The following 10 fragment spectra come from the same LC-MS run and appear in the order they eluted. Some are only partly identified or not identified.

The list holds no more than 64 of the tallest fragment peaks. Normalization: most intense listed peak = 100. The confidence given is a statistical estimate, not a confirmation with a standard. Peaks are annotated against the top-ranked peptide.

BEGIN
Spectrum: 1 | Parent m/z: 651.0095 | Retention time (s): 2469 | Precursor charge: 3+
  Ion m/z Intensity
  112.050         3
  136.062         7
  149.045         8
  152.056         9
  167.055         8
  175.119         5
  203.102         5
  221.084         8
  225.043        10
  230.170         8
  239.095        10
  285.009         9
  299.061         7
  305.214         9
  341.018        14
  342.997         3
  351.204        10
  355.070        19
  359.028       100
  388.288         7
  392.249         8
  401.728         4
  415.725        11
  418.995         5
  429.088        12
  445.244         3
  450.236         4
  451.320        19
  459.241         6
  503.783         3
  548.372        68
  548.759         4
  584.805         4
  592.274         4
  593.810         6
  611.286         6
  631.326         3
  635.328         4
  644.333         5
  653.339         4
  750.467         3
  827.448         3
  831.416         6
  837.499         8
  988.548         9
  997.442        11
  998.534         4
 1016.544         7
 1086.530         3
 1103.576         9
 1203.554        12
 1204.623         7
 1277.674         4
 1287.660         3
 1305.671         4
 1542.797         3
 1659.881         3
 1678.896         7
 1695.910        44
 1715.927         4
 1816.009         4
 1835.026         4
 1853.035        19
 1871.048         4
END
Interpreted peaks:
548.37 y2
451.32 y1
415.73 b5-H3PO4^2
997.44 b6-H2O
351.20 b4-H3PO4^2
305.21 whole tag
1103.58 b8-H3PO4
837.50 y5
1204.62 b9-H3PO4
1016.54 b7-H3PO4
459.24 b6-H3PO4^2
1305.67 b10-H3PO4
548.76 b7-H2O^2
592.27 b8-H2O^2
653.34 b10-H3PO4^2
750.47 y4
503.78 y7-NH3^2
Rank 1: (+304.21)-RGNS(+79.97)ESVSTTPK(+304.21) - 0.98
Observed mass: 1950.007 Da

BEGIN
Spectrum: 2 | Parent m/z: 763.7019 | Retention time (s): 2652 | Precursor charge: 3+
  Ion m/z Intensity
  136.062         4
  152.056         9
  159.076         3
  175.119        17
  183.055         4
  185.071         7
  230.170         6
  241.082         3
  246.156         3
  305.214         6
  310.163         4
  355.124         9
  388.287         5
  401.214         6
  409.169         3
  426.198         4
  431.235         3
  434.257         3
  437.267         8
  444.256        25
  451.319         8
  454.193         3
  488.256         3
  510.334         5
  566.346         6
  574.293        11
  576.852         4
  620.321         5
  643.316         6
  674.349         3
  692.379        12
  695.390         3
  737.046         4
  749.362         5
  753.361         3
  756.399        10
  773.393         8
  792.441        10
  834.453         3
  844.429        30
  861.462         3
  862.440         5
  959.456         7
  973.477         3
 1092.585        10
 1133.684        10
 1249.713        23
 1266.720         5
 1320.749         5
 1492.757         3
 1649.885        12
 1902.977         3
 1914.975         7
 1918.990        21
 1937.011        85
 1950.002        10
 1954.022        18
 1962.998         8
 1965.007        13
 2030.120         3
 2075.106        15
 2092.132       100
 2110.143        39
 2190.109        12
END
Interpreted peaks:
844.43 y8-H3PO4
444.26 y4
1249.71 b6-H3PO4
175.12 y1
773.39 y7-H3PO4
959.46 y9-H3PO4
305.21 whole tag
510.33 b4-H3PO4^2
1320.75 b7-H3PO4
246.16 y2
973.48 b12-H3PO4^2
674.35 b6^2
Rank 1: (+304.21)-RK(+304.21)GS(+79.97)DDAPYS(+79.97)PTAR - 0.98
Observed mass: 2288.084 Da

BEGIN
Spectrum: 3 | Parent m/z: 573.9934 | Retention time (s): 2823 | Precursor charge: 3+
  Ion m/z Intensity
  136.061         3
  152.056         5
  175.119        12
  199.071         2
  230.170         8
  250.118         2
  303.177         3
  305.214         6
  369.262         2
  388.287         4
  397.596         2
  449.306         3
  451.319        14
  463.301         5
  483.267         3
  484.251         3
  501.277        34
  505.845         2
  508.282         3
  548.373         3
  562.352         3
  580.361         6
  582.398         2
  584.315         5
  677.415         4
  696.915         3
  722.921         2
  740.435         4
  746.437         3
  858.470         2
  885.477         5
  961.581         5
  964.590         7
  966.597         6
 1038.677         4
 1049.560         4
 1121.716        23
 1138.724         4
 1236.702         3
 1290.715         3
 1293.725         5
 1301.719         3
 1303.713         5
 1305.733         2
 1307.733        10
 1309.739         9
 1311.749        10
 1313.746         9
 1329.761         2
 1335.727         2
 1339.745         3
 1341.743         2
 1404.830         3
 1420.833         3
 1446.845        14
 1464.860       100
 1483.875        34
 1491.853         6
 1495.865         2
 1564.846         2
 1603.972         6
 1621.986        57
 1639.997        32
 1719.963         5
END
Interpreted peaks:
501.28 y4
1121.72 b5-H3PO4
175.12 y1
305.21 whole tag
885.48 y8-H3PO4
1719.96 precursor
584.32 y5-H3PO4
463.30 b3^2
1038.68 b4
483.27 y4-H2O
303.18 y2
484.25 y4-NH3
369.26 b1^2
Rank 1: (+304.21)-K(+304.21)STLT(+79.97)PTQR - 0.99
Observed mass: 1718.958 Da

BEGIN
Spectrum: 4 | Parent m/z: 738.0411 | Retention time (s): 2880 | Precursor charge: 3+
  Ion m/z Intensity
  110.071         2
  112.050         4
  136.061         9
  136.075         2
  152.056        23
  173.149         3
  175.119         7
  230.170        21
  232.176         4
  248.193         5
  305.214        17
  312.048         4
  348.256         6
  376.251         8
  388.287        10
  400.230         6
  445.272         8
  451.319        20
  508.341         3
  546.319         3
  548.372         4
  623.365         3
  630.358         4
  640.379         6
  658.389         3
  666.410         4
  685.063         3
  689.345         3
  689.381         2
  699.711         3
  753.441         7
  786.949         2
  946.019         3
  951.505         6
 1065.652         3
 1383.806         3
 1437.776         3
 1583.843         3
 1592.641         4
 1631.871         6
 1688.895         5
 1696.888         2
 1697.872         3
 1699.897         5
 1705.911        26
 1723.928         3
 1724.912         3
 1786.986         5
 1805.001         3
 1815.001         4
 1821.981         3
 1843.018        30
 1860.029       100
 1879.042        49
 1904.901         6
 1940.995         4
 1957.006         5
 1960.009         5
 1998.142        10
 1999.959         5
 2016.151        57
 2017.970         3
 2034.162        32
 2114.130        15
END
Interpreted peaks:
451.32 y1
305.21 whole tag
376.25 b1
445.27 b2-H3PO4
753.44 y4
951.51 y6-H3PO4
348.26 a1
666.41 y3
1383.81 y7-H3PO4
1065.65 b5-H3PO4
546.32 b3-H3PO4
Rank 1: (+304.21)-AS(+79.97)TSK(+304.21)S(+79.97)ESSQK(+304.21) - 0.70 or (+304.21)-AST(+79.97)SK(+304.21)S(+79.97)ESSQK(+304.21) - 0.10 or (+304.21)-ASTS(+79.97)K(+304.21)S(+79.97)ESSQK(+304.21) - 0.05 or (+304.21)-AS(+79.97)TSK(+304.21)SES(+79.97)SQK(+304.21) - 0.05 or something else - 0.10
Same sequence; the site is what is uncertain.
Observed mass: 2211.101 Da

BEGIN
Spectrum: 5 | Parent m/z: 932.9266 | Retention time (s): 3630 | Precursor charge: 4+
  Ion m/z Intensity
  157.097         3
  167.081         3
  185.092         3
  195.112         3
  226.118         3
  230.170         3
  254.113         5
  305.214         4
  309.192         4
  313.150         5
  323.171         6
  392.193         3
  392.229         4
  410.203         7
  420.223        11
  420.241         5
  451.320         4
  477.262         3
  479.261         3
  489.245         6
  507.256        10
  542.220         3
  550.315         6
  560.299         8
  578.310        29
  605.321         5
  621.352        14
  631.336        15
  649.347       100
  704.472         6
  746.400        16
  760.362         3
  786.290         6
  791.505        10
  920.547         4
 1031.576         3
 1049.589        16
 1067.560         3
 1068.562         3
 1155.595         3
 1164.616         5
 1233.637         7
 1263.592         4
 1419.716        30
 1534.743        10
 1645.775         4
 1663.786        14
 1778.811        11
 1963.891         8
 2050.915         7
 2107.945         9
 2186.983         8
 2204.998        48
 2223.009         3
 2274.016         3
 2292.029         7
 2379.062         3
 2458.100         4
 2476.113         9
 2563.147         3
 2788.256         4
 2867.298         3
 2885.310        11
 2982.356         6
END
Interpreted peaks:
649.35 b4
2205.00 y17-H3PO4
1419.72 y9-H3PO4
578.31 b3
1049.59 y6
746.40 b5
631.34 b4-H2O
1663.79 y11-H3PO4
621.35 a4
1778.81 y12-H3PO4
420.22 internal PPPQ
2885.31 y24-H3PO4
1534.74 y10-H3PO4
507.26 internal PPPQS
791.51 y4
2476.11 y20-H3PO4
2107.95 y16-H3PO4
1963.89 y14-H3PO4
560.30 b3-H2O
2050.92 y15-H3PO4
2292.03 y18-H3PO4
410.20 internal PPQS
1233.64 y8-H3PO4
704.47 y3
550.32 a3
2982.36 y25-H3PO4
323.17 internal PPQ
1164.62 y7
420.24 b1
313.15 internal PQS
920.55 y5
451.32 y1
2788.26 y23-H3PO4
305.21 whole tag
226.12 internal PQ
542.22 internal PGSGQD
1031.58 y6-H2O
1068.56 b8
1155.60 b9
195.11 internal PP
2379.06 y19-H3PO4
477.26 b2
157.10 internal SP-CO
167.08 internal SP-H2O
185.09 internal SP
2563.15 y21-H3PO4
Rank 1: (+304.21)-DGTAPPPQSPSSPGSGQDEDWS(+79.97)DEESPRK(+304.21) - 0.99
Observed mass: 3727.677 Da

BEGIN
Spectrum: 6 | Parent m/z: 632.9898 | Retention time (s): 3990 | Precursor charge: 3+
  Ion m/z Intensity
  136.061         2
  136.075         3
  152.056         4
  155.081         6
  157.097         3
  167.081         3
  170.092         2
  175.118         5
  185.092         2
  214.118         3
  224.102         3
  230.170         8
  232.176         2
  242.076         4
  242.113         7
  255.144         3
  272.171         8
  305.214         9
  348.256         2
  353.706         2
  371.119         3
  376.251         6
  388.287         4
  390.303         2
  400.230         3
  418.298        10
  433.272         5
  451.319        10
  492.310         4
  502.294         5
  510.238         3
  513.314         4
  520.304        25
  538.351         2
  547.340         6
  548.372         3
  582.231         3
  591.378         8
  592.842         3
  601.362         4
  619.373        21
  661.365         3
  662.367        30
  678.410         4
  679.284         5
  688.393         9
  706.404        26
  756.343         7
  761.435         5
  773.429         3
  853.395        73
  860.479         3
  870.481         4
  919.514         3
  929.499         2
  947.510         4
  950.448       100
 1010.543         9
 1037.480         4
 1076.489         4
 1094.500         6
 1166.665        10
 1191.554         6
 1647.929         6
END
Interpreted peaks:
950.45 y7
853.40 y6
706.40 b5
520.30 b3
619.37 b4
688.39 b5-H2O
305.21 whole tag
272.17 y2
591.38 a4
242.11 internal SPG
756.34 y5
376.25 b1
1094.50 y9
1191.55 y10
155.08 internal PG
502.29 b3-H2O
433.27 b2
679.28 internal PPY(+79.97)LQ
175.12 y1
947.51 b8
513.31 y4
1037.48 y8
492.31 a3
678.41 a5
601.36 b4-H2O
1076.49 y9-H2O
582.23 internal PY(+79.97)LQ
510.24 y8-H2O^2
919.51 a8
860.48 b7
224.10 internal SPG-H2O
255.14 y2-NH3
157.10 internal SP-CO
136.08 imm(Y)
167.08 internal SP-H2O
400.23 y3
929.50 b8-H2O
185.09 internal SP
348.26 a1
Rank 1: (+304.21)-AGSVSPGSPPY(+79.97)LQPR - 0.99
Observed mass: 1895.948 Da

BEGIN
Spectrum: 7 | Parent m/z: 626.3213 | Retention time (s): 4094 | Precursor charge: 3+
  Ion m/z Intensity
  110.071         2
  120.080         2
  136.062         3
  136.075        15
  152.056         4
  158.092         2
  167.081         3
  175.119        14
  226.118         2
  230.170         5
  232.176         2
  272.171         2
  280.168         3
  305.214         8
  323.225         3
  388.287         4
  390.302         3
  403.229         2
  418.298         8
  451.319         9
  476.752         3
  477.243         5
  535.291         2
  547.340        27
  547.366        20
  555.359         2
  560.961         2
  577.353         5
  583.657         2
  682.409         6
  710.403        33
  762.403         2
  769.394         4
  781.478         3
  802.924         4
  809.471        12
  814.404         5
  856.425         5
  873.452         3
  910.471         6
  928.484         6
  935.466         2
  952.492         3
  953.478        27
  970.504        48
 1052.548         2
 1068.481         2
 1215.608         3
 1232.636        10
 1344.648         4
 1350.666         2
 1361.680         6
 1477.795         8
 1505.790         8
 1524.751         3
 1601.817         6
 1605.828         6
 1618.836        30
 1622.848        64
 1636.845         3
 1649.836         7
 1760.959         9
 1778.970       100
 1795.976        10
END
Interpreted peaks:
970.50 y9-H3PO4
710.40 b3
547.34 b2
136.08 imm(Y)
175.12 y1
809.47 b4
1232.64 y11-H3PO4
1505.79 b11-H3PO4
418.30 b1
305.21 whole tag
1361.68 y12-H3PO4
682.41 a3
390.30 a1
873.45 y8-H3PO4
280.17 y4^2
781.48 a4
535.29 y10-H3PO4^2
1068.48 y9
403.23 y3
158.09 y1-NH3
Rank 1: (+304.21)-LEYVPSSAS(+79.97)REVR - 0.50 or (+304.21)-LEYVPSS(+79.97)ASREVR - 0.25 or (+304.21)-LEYVPS(+79.97)SASREVR - 0.25
Same sequence; the site is what is uncertain.
Observed mass: 1875.942 Da

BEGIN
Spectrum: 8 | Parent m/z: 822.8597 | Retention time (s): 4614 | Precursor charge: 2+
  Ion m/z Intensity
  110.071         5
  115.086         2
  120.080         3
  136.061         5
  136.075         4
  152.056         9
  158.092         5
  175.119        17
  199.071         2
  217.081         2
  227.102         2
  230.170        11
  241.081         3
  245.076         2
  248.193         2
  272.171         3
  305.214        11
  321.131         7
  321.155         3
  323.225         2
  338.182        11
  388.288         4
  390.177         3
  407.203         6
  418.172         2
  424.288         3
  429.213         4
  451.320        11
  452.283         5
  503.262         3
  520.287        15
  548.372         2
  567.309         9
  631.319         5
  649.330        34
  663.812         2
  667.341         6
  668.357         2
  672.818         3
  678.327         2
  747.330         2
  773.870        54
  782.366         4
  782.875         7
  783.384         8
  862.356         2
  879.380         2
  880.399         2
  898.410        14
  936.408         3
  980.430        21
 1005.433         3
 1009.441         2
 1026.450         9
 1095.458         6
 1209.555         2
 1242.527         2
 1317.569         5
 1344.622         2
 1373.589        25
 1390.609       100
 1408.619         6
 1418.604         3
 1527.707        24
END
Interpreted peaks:
773.87 precursor-H3PO4^2
649.33 y5-H3PO4
980.43 y8-H3PO4
175.12 y1
520.29 y4-H3PO4
898.41 b5
305.21 whole tag
338.18 y2
567.31 b2
783.38 b4
1095.46 y9-H3PO4
407.20 y3-H3PO4
452.28 b1
158.09 y1-NH3
136.08 imm(Y)
120.08 imm(F)
424.29 a1
321.16 y2-NH3
1209.56 b8-H3PO4
668.36 b3
245.08 internal DE
199.07 internal DT-H2O
1009.44 b6-H2O
217.08 internal DT
879.38 y7-H3PO4
880.40 b5-H2O
Rank 1: (+304.21)-FDTDDELS(+79.97)YR - 0.99
Observed mass: 1643.705 Da

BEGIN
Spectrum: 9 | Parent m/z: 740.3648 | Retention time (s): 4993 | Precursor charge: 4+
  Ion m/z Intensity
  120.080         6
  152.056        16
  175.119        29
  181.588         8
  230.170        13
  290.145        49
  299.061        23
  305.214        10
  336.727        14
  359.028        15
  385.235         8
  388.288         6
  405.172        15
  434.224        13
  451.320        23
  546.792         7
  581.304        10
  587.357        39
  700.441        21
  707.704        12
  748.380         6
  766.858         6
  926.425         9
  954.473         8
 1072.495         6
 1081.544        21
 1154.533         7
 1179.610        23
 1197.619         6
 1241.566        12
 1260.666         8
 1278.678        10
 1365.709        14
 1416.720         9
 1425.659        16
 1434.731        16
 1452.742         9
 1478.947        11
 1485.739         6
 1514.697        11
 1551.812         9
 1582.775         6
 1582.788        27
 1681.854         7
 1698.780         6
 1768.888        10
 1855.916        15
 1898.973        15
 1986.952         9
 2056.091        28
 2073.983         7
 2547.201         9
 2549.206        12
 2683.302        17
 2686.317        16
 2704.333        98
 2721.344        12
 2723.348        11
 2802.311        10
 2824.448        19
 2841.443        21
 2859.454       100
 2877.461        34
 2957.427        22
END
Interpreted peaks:
290.15 y2
587.36 b3-H3PO4
175.12 y1
1582.79 y11
1179.61 b9-H3PO4
700.44 b4-H3PO4
1081.54 y6
405.17 y3
1855.92 y14
1365.71 b11-H3PO4
434.22 b5-H2O^2
305.21 whole tag
1768.89 y13
1278.68 b10-H3PO4
1551.81 b13-H3PO4
1986.95 y15
1452.74 b12-H3PO4
954.47 b6-H2O
1681.85 y12
546.79 b8-H3PO4^2
2073.98 y16
748.38 y10^2
1072.50 y17-NH3^2
766.86 b12-H2O^2
Rank 1: (+304.21)-RGS(+79.97)ISSMSSVSSVLDEK(+304.21)DDDR - 0.70 or (+304.21)-RGSIS(+79.97)SMSSVSSVLDEK(+304.21)DDDR - 0.20 or (+304.21)-RGSISS(+79.97)MSSVSSVLDEK(+304.21)DDDR - 0.05
Same sequence; the site is what is uncertain.
Observed mass: 2957.430 Da

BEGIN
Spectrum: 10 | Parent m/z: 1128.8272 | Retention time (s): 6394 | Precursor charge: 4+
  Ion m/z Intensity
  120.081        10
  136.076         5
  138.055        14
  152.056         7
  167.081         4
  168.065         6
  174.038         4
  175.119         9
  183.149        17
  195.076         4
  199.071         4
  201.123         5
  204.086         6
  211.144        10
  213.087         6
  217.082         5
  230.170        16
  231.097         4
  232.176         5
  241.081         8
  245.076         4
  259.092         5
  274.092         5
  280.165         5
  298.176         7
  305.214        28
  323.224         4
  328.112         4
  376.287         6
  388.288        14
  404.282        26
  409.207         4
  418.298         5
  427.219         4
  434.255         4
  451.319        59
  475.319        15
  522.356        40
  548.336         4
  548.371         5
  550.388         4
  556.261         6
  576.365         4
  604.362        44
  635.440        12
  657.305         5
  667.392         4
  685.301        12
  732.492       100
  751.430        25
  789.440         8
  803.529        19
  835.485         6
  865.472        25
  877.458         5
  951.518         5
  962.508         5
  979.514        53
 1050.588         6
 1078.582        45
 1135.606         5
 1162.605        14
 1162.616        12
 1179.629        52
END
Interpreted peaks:
732.49 y4
451.32 y1
979.51 b6
1179.63 b8
1078.58 b7
604.36 b3
522.36 y2
305.21 whole tag
404.28 b1
751.43 b4
865.47 b5
803.53 y5
183.15 internal PL-CO
475.32 b2
1162.61 b8-NH3
685.30 internal PLSEEE
635.44 y3
120.08 imm(F)
211.14 internal PL
241.08 internal EE-H2O
298.18 internal VTP
1050.59 a7
376.29 a1
556.26 internal PLSEE
213.09 internal ET-H2O
280.17 internal VTP-H2O
951.52 a6
259.09 internal EE
201.12 internal VT
217.08 internal SE
427.22 internal PLSE
548.34 internal K(+304.21)D
199.07 internal SE-H2O
576.37 a3
231.10 internal ET
Rank 1: (+304.21)-VAEFNNVTPLSEEEVTSVK(+304.21)DMS(+79.97)PSAETEAPLAK(+304.21) - 0.40 or (+304.21)-VAEFNNVTPLSEEEVTSVK(+304.21)DMSPSAET(+79.97)EAPLAK(+304.21) - 0.20 or (+304.21)-VAEFNNVTPLSEEEVTSVK(+304.21)DMSPS(+79.97)AETEAPLAK(+304.21) - 0.10 or (+304.21)-VAEFNNVTPLS(+79.97)EEEVTSVK(+304.21)DMSPSAETEAPLAK(+304.21) - 0.10 or something else - 0.20
Same sequence; the site is what is uncertain.
Observed mass: 4511.280 Da

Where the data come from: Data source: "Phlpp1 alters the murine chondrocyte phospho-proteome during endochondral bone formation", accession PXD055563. Taxonomy: Mus musculus. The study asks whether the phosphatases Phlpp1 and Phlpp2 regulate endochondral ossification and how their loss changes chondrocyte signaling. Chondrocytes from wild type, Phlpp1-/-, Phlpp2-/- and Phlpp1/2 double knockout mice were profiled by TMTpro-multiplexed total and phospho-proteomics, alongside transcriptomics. The sample: material: chondrocytes; extract: phosphopeptide enriched (Fe-NTA); fraction: 07. The enzyme used for digestion was trypsin. The data come from Orbitrap Fusion Lumos.